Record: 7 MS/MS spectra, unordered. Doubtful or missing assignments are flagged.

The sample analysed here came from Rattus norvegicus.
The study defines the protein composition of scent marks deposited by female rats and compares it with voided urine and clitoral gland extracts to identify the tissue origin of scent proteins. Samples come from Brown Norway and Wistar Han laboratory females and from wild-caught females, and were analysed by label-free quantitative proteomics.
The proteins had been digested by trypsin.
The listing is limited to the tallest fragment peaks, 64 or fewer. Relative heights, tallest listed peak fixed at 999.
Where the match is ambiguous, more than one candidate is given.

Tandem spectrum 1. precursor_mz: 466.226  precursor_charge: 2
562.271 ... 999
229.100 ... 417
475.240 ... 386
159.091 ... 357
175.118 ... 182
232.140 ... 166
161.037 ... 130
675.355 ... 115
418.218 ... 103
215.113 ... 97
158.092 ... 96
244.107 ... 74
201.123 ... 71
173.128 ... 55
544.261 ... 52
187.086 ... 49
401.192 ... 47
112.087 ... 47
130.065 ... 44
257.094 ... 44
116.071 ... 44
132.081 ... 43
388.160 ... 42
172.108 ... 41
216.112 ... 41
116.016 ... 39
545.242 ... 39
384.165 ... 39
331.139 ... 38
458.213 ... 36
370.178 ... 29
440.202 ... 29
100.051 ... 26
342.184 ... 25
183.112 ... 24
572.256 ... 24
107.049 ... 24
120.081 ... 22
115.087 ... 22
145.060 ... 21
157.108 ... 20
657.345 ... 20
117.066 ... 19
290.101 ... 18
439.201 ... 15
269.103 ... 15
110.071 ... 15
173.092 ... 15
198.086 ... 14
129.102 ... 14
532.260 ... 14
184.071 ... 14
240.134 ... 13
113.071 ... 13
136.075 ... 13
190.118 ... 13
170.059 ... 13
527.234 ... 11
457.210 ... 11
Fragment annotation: 175.118 [y1 +R]; 232.140 [y2 +G]; 418.218 [y3 +W]; 475.240 [y4 +G]; 562.271 [y5 +S]; 675.355 [y6 +I]; 257.094 [b2 +C[Pyro-carbamidomethyl]I]; 370.178 [b3 +I]; 457.210 [b4 +S]; 157.108 [y1-H2O]; 158.092 [y1-NH3]; 215.113 [y2-NH3]; 401.192 [y3-NH3]; 458.213 [y4-NH3]; 544.261 [y5-H2O]; 545.242 [y5-NH3]; 657.345 [y6-H2O]; 439.201 [b4-H2O]; 116.016 [a1]; 229.100 [a2]; 342.184 [a3]; 117.066 [internal SG-CO]; 145.060 [internal SG]; 173.128 [internal IS-CO]; 183.112 [internal IS-H2O]; 201.123 [internal IS]; 216.112 [internal GW-CO]; 244.107 [internal GW]; 331.139 [internal SGW]; 388.160 [internal SGWG]; 112.087 [imm(R-NH3)]; 159.091 [imm(W)]
Possible identities: {"C[Pyro-carbamidomethyl]IISGWGR": "75%"}
Neutral mass: 930.437 Da

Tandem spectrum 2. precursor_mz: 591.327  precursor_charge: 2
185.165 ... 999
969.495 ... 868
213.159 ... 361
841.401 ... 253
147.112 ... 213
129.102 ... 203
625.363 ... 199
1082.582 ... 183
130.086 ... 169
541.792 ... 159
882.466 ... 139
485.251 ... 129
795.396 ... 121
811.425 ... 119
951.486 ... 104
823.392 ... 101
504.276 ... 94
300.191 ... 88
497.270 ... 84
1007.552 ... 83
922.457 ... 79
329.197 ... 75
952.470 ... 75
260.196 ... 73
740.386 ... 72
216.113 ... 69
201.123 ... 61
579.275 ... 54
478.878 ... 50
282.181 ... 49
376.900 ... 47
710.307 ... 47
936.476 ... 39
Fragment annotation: 147.112 [y1 +K]; 260.196 [y2 +I]; 740.386 [y6]; 811.425 [y7 +A]; 882.466 [y8 +A]; 969.495 [y9 +S]; 485.251 [y9²⁺]; 1082.582 [y10 +L]; 541.792 [y10²⁺]; 213.159 [b2 +VL]; 300.191 [b3 +S]; 579.275 [b6 +AAD[Cation:Na]]; 922.457 [b9 +KTN]; 129.102 [y1-H2O]; 130.086 [y1-NH3]; 951.486 [y9-H2O]; 952.470 [y9-NH3]; 282.181 [b3-H2O]; 185.165 [a2]; 201.123 [internal LS]
Possible identities: {"VLSAADKTNIK plus a sodium ion in place of a proton (+21.982 Da), site not determined": "90%"}
Neutral mass: 1180.639 Da

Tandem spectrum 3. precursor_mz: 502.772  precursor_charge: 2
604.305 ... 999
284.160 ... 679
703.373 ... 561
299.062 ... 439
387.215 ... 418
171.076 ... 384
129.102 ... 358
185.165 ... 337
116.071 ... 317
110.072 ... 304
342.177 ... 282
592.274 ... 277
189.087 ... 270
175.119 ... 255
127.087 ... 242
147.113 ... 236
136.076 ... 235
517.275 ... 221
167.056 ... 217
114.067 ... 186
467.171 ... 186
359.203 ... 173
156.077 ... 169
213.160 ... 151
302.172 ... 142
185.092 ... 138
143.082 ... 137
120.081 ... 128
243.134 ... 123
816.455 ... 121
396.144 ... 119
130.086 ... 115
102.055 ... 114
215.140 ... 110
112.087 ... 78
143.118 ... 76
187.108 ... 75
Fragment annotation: 175.119 [y1 +R]; 359.203 [y3 +PS]; 517.275 [y5 +GT]; 604.305 [y6 +S]; 703.373 [y7 +V]; 816.455 [y8 +L]; 189.087 [b2 +ST]; 302.172 [b3 +L]; 342.177 [y3-NH3]; 171.076 [b2-H2O]; 284.160 [b3-H2O]; 185.092 [internal PS]; 185.165 [internal LV-CO]; 187.108 [internal VS]; 213.160 [internal LV]; 215.140 [internal TL]; 112.087 [imm(R-NH3)]
Possible identities: {"STLVSGTPSR": "99%"}
Chemical formula: C41H73N13O16; Calculated mass: 1003.5298 Da; Share of listed intensity explained: 53%; Backbone bonds with an ion: 6 of 9; Neutral mass: 1003.529 Da

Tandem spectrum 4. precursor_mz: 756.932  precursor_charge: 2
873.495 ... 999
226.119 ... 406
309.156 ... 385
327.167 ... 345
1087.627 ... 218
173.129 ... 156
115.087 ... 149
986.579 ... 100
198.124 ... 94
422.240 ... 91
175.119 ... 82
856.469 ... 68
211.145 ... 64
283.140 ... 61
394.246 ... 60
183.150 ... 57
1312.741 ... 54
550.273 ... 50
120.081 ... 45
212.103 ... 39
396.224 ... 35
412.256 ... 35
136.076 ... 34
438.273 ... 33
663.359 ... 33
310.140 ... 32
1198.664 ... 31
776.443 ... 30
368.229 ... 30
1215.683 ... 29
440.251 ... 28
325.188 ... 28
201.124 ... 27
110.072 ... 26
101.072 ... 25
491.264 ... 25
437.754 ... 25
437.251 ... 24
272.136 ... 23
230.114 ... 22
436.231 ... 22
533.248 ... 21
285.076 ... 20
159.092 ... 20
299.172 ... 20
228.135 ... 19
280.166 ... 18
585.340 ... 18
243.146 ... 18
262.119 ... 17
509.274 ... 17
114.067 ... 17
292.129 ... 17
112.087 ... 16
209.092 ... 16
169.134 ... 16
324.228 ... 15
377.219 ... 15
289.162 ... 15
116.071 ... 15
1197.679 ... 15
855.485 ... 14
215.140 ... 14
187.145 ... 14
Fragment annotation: 175.119 [y1 +R]; 289.162 [y2 +N]; 436.231 [y3 +F]; 550.273 [y4 +N]; 663.359 [y5 +L]; 776.443 [y6 +L]; 873.495 [y7 +P]; 437.251 [y7²⁺]; 986.579 [y8 +I]; 1087.627 [y9 +T]; 1215.683 [y10 +Q]; 1312.741 [y11 +P]; 201.124 [b2 +SL]; 272.136 [y2-NH3]; 533.248 [y4-NH3]; 856.469 [y7-NH3]; 1197.679 [y10-H2O]; 1198.664 [y10-NH3]; 280.166 [b3-H2O]; 509.274 [b5-H2O]; 173.129 [a2]; 183.150 [internal LP-CO]; 187.145 [internal TI-CO]; 198.124 [internal PQ-CO]; 211.145 [internal LP]; 212.103 [internal QT-H2O]; 215.140 [internal TI]; 226.119 [internal PQ]; 228.135 [internal LN]; 230.114 [internal QT]; 262.119 [internal NF]; 309.156 [internal PQT-H2O]; 324.228 [internal IPL]; 327.167 [internal PQT]; 438.273 [internal PLLN]; 440.251 [internal LPQT]; 585.340 [internal PLLNF]; 101.072 [imm(Q)]; 112.087 [imm(R-NH3)]; 120.081 [imm(F)]; 437.754 [y7²⁺ iso1]
Possible identities: {"SLPQTIPLLNFNR": "99%"}
Chemical formula: C69H113N19O19; Calculated mass: 1511.8460 Da; Share of listed intensity explained: 82%; Backbone bonds with an ion: 11 of 12; Neutral mass: 1511.849 Da

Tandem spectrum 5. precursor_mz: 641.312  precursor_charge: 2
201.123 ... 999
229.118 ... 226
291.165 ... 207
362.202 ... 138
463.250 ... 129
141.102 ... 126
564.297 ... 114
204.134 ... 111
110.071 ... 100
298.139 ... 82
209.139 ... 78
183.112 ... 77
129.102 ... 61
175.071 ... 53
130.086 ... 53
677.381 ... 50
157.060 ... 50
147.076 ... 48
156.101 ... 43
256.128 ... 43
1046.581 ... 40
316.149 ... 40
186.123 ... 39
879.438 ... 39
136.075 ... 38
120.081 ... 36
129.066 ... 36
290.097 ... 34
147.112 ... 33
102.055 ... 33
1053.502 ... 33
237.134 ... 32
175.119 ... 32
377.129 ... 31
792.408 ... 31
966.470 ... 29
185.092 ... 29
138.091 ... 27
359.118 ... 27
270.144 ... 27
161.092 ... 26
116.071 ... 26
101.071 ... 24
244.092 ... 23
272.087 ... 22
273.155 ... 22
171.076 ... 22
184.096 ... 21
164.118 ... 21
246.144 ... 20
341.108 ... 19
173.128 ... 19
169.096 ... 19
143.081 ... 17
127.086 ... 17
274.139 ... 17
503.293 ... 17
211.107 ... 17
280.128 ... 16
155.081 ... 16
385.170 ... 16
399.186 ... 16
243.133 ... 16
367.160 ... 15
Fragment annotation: none
Possible identities: no reliable match
Neutral mass: 1280.609 Da

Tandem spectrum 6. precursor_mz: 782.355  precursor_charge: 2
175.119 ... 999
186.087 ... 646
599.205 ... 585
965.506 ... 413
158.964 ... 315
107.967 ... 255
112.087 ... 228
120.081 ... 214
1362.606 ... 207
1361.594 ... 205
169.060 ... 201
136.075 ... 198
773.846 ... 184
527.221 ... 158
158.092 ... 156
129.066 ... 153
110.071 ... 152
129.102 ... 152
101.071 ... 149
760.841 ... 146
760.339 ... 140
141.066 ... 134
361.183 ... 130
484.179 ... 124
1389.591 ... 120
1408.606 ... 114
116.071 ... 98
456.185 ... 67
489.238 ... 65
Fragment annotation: 175.119 [y1 +R]; 361.183 [y3 +GE]; 489.238 [y4 +Q]; 965.506 [y8]; 186.087 [b2 +GQ]; 484.179 [b4 +FE[Cation:Na]]; 599.205 [b5 +D]; 1389.591 [b12]; 1361.594 [y11-NH3]; 169.060 [b2-NH3]; 158.092 [a2]; 456.185 [a4]; 773.846 [precursor-NH3²⁺]; 101.071 [imm(Q)]; 112.087 [imm(R-NH3)]; 120.081 [imm(F)]; 136.075 [imm(Y)]; 1362.606 [y11-NH3 iso1]
Possible identities: {"GQFEDVTLYQGER with a sodium ion in place of a proton (+21.982 Da) (unlocalised)": "90%"}
Neutral mass: 1562.695 Da

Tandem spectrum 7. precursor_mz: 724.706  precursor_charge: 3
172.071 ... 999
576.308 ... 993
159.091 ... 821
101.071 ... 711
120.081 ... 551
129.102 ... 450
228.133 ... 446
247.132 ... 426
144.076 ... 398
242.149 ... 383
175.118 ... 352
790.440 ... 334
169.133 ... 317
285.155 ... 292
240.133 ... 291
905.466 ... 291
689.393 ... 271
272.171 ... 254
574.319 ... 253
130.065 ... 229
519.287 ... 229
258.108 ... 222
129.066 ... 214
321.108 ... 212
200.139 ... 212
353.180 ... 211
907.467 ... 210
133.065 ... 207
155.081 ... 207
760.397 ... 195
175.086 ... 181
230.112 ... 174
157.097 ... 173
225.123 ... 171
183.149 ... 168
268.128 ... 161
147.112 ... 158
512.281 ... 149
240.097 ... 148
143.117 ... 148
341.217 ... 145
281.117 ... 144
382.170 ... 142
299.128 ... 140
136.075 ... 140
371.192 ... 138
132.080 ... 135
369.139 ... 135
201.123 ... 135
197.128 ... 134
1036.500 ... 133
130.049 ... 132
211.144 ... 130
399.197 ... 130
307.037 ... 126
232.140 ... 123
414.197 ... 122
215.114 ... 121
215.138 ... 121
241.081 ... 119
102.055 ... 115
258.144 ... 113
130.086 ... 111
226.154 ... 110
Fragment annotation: 175.118 [y1 +R]; 232.140 [y2 +G]; 519.287 [y5 +STV]; 576.308 [y6 +G]; 689.393 [y7 +L]; 790.440 [y8 +T]; 905.466 [y9 +D]; 172.071 [b1 +[Carbamyl]-Q]; 285.155 [b2 +L]; 399.197 [b3 +N]; 512.281 [b4 +L]; 215.114 [y2-NH3]; 268.128 [b2-NH3]; 382.170 [b3-NH3]; 144.076 [a1]; 240.133 [internal LGS-H2O]; 258.144 [internal LGS]; 341.217 [internal LNL]; 101.071 [imm(Q)]; 159.091 [imm(W)]
Possible identities: {"[Carbamyl]-QLNLNLLDNWDTLGSTVGR": "90%"}
Chemical formula: C93H150N28O32; Calculated mass: 2171.0971 Da; Share of listed intensity explained: 44%; Backbone bonds with an ion: 11 of 18; Neutral mass: 2171.096 Da